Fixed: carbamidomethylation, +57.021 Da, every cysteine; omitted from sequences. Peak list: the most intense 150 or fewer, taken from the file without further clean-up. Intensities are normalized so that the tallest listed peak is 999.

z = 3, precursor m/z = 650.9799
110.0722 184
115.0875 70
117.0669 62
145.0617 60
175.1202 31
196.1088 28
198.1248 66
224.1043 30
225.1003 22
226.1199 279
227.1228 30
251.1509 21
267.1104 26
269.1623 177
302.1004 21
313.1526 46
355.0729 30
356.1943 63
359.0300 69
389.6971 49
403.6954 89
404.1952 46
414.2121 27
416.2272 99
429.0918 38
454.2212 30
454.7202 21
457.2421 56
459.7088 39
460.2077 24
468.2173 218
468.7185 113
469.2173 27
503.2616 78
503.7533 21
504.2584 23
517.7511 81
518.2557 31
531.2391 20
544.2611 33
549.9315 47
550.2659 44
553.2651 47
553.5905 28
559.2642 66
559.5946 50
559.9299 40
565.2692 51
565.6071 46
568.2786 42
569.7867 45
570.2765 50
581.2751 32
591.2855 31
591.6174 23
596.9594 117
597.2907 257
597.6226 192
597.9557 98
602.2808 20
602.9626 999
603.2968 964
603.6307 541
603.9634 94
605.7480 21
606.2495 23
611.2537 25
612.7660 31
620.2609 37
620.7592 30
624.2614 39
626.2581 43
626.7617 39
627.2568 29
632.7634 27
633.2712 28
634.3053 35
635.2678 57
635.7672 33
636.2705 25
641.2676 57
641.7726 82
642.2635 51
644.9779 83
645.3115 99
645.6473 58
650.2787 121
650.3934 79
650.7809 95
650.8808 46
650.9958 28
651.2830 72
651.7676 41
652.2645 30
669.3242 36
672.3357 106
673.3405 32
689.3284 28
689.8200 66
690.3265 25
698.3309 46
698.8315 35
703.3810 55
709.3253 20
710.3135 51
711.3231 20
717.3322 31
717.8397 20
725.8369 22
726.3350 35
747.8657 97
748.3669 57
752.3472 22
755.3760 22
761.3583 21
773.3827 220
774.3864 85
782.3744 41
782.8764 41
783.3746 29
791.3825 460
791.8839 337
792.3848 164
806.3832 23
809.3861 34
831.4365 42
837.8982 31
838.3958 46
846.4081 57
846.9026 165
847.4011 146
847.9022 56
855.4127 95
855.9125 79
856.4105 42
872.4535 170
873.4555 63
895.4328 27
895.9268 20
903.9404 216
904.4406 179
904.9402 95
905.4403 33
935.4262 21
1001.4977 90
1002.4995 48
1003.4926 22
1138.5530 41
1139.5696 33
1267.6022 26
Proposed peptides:
* GSPQSVQEHEVTSQTSHL	very high, 99%
Modified residues: none
Formula: C80H127N25O32
Bond coverage: 14 of 17
Species: Homo sapiens
Observed mass: 1949.918 Da
Order not fixed by the main ion series: G1-S2, S13-Q14, H17-L18
Annotated peaks: 110.0722 imm H, 117.0669 a2, 145.0617 b2, 224.1043 b3-H2O, 251.1509 y2-H2O, 269.1623 y2, 313.1526 int SPQ, 356.1943 y3, 457.2421 y4, 531.2391 b10-H2O++, 568.2786 y5-NH3, 569.7867 y10++, 602.9626 y16+++, 603.2968 y16+++ M+1, 603.6307 y16+++ M+2, 603.9634 y16+++ M+3, 634.3053 y11++, 644.9779 prec-H2O+++, 645.3115 prec-H2O+++ M+1, 645.6473 prec-H2O+++ M+2, 669.3242 int PQSVQE, 672.3357 y6, 673.3405 y6 M+1, 689.3284 y12-H2O++, 689.8200 y12-NH3++, 690.3265 y12-NH3++ M+1, 698.3309 y12++, 698.8315 y12++ M+1, 747.8657 y13++, 748.3669 y13++ M+1, 755.3760 y7-H2O, 773.3827 y7, 774.3864 y7 M+1, 782.3744 y14-H2O++, 782.8764 y14-H2O++ M+1, 783.3746 y14-H2O++ M+2, 791.3825 y14++, 791.8839 y14++ M+1, 792.3848 y14++ M+2, 846.4081 y15-H2O++, 846.9026 y15-NH3++, 847.4011 y15-NH3++ M+1, 847.9022 y15-NH3++ M+2, 855.4127 y15++, 855.9125 y15++ M+1, 856.4105 y15++ M+2, 872.4535 y8, 873.4555 y8 M+1, 895.4328 y16-NH3++, 895.9268 y16-NH3++ M+1, 903.9404 y16++, 904.4406 y16++ M+1, 904.9402 y16++ M+2, 905.4403 y16++ M+3, 1001.4977 y9, 1002.4995 y9 M+1, 1138.5530 y10, 1267.6022 y11

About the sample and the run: Biological source: Homo sapiens. The spectra were recorded with HCD fragmentation.